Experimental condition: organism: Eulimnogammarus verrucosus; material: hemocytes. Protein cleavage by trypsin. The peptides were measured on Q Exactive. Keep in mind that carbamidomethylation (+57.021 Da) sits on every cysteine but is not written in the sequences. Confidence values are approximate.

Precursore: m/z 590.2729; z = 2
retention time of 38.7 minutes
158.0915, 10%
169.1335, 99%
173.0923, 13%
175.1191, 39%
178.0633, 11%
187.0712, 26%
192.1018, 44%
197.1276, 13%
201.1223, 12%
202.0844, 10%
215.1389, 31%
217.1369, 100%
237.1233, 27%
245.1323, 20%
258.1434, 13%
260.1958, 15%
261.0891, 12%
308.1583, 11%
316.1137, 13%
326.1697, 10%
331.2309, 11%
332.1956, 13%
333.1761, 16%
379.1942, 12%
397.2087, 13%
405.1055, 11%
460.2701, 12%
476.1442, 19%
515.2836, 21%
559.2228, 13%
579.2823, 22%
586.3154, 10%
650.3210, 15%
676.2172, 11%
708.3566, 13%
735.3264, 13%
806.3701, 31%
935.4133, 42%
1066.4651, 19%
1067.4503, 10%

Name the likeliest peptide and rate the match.
IMEACDEAIK
ID confidence: firm, 99%

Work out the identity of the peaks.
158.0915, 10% ?
169.1335, 99% ?
173.0923, 13% ?
175.1191, 39% ?
178.0633, 11% ?
187.0712, 26% ?
192.1018, 44% ?
197.1276, 13% ?
201.1223, 12% ?
202.0844, 10% ?
215.1389, 31% ?
217.1369, 100% a2
237.1233, 27% ?
245.1323, 20% b2
258.1434, 13% ?
260.1958, 15% y2
261.0891, 12% ?
308.1583, 11% ?
316.1137, 13% internal DEA
326.1697, 10% ?
331.2309, 11% y3
332.1956, 13% ?
333.1761, 16% ?
379.1942, 12% ?
397.2087, 13% ?
405.1055, 11% internal CDE
460.2701, 12% y4
476.1442, 19% internal EACD
515.2836, 21% ?
559.2228, 13% ?
579.2823, 22% ?
586.3154, 10% ?
650.3210, 15% ?
676.2172, 11% ?
708.3566, 13% ?
735.3264, 13% y6
806.3701, 31% y7
935.4133, 42% y8
1066.4651, 19% y9
1067.4503, 10% ?

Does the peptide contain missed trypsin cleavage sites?
Missed cleavages: none.